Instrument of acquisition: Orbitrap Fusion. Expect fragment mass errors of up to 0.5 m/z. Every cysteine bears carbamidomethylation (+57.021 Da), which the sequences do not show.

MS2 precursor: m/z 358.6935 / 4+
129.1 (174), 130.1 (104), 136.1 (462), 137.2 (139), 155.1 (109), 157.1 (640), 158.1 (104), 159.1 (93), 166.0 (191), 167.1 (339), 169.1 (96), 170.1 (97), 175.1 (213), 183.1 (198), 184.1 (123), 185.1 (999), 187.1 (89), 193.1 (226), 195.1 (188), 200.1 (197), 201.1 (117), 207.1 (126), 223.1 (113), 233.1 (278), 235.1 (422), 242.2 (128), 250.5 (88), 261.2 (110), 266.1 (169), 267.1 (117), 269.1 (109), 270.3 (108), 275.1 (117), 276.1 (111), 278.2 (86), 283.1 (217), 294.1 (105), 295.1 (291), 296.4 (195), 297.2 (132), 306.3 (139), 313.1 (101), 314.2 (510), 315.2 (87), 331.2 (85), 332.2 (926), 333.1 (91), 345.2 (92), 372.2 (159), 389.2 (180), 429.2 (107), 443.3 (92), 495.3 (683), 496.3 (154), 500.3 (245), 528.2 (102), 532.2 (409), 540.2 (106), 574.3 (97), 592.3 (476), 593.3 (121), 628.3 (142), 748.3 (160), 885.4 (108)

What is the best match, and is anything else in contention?
IAQPHHGVPYFR[Label:13C(6)15N(4)]
Estimated probability: 99%

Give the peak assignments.
136.1 → imm(Y)
157.1 → a(2)
167.1 → y(1)-H2O or b(2)-H2O
185.1 → y(1) or b(2)
295.1 → b(3)-H2O
313.1 → b(3)
314.2 → y(2)-H2O
332.2 → y(2)
443.3 → y(7)++
495.3 → y(3)
496.3 → y(3) 13C
574.3 → y(4)-H2O
592.3 → y(4)
593.3 → y(4) 13C
748.3 → y(6)
885.4 → y(7)

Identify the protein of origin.
Disks large-associated protein 5 (DLGAP5, Q15398), residues 423 to 434.

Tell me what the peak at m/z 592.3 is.
The m/z 592.3 peak is y(4), meaning the last 4 residues (PYFR), charge 1+.

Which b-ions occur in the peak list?
b3.